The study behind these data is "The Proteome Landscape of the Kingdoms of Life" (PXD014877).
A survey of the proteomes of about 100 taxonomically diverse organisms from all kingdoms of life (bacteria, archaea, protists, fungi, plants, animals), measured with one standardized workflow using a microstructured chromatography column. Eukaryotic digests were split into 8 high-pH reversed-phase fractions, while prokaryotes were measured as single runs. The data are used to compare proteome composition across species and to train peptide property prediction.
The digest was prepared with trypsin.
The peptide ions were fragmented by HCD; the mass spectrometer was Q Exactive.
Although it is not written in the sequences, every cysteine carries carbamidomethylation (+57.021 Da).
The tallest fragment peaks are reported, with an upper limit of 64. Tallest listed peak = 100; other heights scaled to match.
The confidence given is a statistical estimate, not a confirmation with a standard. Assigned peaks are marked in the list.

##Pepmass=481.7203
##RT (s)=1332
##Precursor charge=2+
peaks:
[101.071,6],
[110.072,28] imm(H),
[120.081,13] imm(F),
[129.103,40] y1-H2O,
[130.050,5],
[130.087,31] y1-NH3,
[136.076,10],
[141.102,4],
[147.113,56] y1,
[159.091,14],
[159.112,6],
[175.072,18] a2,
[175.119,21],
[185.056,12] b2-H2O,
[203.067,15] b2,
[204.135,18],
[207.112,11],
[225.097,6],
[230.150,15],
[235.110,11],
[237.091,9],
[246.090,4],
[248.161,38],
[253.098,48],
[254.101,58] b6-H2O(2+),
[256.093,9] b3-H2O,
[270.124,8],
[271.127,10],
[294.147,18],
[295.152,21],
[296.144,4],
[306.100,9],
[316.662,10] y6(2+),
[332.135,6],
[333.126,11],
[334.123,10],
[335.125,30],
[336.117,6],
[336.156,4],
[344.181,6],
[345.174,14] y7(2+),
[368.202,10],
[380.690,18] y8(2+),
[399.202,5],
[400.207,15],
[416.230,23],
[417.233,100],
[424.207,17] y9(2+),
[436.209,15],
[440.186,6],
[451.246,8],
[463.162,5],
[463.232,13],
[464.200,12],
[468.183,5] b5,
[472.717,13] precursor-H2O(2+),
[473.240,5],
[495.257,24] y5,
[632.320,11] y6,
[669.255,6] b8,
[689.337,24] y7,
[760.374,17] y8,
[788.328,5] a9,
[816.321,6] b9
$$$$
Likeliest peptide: DSAGHGSGFK
Est. probability: 99%
Modified residues: none; Chemical formula: C40H59N13O15; Precursor mass error: +0.7 ppm; Share of listed intensity explained: 43%; Backbone bonds with an ion: 7 of 9; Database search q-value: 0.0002; Organism: Gallus gallus; Precursor neutral mass: 961.426 Da